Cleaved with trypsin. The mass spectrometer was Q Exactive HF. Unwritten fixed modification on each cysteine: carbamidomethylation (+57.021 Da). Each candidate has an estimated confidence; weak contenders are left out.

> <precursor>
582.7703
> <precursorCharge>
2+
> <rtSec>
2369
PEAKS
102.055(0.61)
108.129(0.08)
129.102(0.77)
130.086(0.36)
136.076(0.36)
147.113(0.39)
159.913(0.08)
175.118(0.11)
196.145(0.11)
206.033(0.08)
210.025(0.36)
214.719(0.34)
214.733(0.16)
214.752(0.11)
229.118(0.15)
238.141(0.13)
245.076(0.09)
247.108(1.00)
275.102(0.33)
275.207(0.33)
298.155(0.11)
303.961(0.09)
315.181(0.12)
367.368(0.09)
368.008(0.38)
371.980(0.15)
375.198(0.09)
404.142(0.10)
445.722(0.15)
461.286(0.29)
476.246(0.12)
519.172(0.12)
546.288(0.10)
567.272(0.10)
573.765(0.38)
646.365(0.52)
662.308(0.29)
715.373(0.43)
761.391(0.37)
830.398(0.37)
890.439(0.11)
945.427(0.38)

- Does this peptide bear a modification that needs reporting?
  The answer is yes: cyclisation to pyroglutamate on the N-terminus.

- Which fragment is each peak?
    147.113 y1+
  275.207 y2+
  461.286 y3+
  646.365 y5+
  761.391 y6+
  890.439 y7+
  445.722 y7++
  275.102 b2+
  404.142 b3+
  519.172 b4+
  129.102 y1-H2O+
  130.086 y1-NH3+
  247.108 a2+
  573.765 p-H2O++
  245.076 internal ED
  315.181 internal WK
  102.055 imm(E)
  136.076 imm(Y)

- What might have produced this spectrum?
  [Gln->pyro-Glu]-QYEDGQWKK, near certain, 99%

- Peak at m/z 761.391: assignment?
  m/z: 761.391 | Ion: y6+ | Description: the last 6 residues (DGQWKK), charge 1+

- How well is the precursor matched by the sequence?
  Calc. m/z 582.7696, error +1.1 ppm.

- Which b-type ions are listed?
  b2, b3 and b4.